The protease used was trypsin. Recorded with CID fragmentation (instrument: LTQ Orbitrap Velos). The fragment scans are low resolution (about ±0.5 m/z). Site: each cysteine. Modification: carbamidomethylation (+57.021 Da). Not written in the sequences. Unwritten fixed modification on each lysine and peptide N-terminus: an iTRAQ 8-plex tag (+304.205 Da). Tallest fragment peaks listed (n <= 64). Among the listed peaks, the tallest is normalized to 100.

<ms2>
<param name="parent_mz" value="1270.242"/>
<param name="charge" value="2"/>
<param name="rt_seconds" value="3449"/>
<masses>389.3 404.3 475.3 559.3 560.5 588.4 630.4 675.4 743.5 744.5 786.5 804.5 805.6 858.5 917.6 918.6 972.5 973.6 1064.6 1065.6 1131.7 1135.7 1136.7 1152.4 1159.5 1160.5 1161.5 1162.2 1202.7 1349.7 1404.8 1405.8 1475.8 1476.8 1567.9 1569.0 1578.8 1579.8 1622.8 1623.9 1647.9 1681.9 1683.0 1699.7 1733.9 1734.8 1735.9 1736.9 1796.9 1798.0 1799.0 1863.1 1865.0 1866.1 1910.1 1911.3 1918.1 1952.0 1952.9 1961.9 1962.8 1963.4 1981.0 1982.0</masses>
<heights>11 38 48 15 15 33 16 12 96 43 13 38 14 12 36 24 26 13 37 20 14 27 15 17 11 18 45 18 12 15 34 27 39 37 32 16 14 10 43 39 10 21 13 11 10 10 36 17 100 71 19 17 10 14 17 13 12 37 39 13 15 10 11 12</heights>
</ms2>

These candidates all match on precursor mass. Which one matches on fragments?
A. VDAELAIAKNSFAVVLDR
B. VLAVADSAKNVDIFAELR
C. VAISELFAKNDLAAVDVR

(C)

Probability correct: 99%
Peak annotations:
| m/z | ion |
|---|---|
| 389.3 | y3 |
| 404.3 | b1 |
| 475.3 | b2 |
| 559.3 | y5 |
| 588.4 | b3 |
| 630.4 | y6 |
| 675.4 | b4 |
| 743.5 | y7 |
| 744.5 | y7+i |
| 786.5 | b5-H2O |
| 804.5 | b5 |
| 805.6 | b5+i |
| 858.5 | y8 |
| 917.6 | b6 |
| 918.6 | b6+i |
| 972.5 | y9 |
| 973.6 | y9+i |
| 1064.6 | b7 |
| 1065.6 | b7+i |
| 1135.7 | b8 |
| 1136.7 | b8+i |
| 1404.8 | y10 |
| 1405.8 | y10+i |
| 1475.8 | y11 |
| 1476.8 | y11+i |
| 1567.9 | b9 |
| 1569.0 | b9+i |
| 1622.8 | y12 |
| 1623.9 | y12+i |
| 1681.9 | b10 |
| 1683.0 | b10+i |
| 1735.9 | y13 |
| 1736.9 | y13+i |
| 1796.9 | b11 |
| 1798.0 | b11+i |
| 1865.0 | y14 |
| 1910.1 | b12 |
| 1911.3 | b12+i |
| 1952.0 | y15 |
| 1952.9 | y15+i |
| 1981.0 | b13 |
| 1982.0 | b13+i |